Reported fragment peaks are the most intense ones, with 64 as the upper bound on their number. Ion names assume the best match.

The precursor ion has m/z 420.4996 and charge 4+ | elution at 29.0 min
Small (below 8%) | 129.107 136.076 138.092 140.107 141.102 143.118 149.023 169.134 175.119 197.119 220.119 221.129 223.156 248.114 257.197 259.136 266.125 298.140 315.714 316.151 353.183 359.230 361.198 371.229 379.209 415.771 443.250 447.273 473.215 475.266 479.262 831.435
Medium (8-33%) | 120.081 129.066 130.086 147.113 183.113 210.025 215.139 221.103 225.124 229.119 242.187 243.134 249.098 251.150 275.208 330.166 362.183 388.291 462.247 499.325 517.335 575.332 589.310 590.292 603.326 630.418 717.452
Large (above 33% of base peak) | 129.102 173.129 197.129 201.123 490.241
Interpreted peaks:
129.102,y1-H2O
130.086,y1-NH3
147.113,y1
215.139,a2
225.124,b2-H2O
243.134,b2
257.197,y2-H2O
275.208,y2
298.140,internal DLS-H2O
315.714,y5^2
316.151,internal DLS
330.166,internal SLE
353.183,b3-H2O
359.230,y6^2
371.229,internal ELK
379.209,internal IQH
388.291,y3
415.771,y7^2
443.250,internal LSLE
479.262,internal HLLD
490.241,b4-H2O
499.325,y4-H2O
517.335,y4
603.326,b5-H2O
630.418,y5
717.452,y6
831.435,b7-H2O
Ranking:
- EIQHLLDLSLELKK - 99%
Mods: none
Monoisotopic mass: 1677.9665 Da
Error: +1.6 ppm
Cleavages seen: 8 of 13
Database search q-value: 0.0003
Measured neutral mass: 1677.969 Da
Order not shown by the fragments: E1-I2, Q3-D7

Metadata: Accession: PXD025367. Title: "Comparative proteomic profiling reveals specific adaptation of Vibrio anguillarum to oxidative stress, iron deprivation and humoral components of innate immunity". The sample material stems from Vibrio anguillarum. Peptides were generated by digestion with trypsin. Data were collected with HCD fragmentation on Q Exactive.